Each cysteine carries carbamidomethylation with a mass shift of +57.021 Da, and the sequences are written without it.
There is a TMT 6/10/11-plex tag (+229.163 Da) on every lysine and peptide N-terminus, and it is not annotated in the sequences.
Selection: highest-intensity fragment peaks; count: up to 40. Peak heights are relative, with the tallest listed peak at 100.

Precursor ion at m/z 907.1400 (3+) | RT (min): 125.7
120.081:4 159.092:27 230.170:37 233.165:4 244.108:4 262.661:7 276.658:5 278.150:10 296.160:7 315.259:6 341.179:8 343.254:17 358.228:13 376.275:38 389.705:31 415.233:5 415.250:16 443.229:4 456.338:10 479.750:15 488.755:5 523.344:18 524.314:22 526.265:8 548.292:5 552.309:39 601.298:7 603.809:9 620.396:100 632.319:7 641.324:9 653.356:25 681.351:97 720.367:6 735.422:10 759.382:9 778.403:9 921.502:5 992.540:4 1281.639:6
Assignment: QGHEPPTFTGWFLAWDPFK (99%)
Calculated mass: 2718.4000 Da; From protein: Villin-1 (Vil1, Q62468); Precursor neutral mass: 2718.398 Da
Marked peaks: imm. F at 120.081 | imm. W at 159.092 | intact tag at 230.170 | internal GW at 244.108 | b3++ at 276.658 | internal PPT-H2O at 278.150 | internal PPT at 296.160 | b4++ at 341.179 | b1+ at 358.228 | y1+ at 376.275 | b5++ at 389.705 | b2+ at 415.250 | internal PPTF at 443.229 | b7-H2O++ at 479.750 | b7++ at 488.755 | y2+ at 523.344 | a3+ at 524.314 | b3+ at 552.309 | internal PPTFTG at 601.298 | b9-H2O++ at 603.809 | y3+ at 620.396 | b10-H2O++ at 632.319 | b10++ at 641.324 | a4+ at 653.356 | b4+ at 681.351 | y4+ at 735.422 | b5+ at 778.403 | y5+ at 921.502 | y6+ at 992.540 | b10+ at 1281.639

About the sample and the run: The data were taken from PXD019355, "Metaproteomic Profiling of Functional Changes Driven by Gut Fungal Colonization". Origin (species): Mus musculus. The sample: material: jejunal tissue. For digestion, trypsin was used. Spectra were recorded on Orbitrap Fusion Lumos using HCD fragmentation.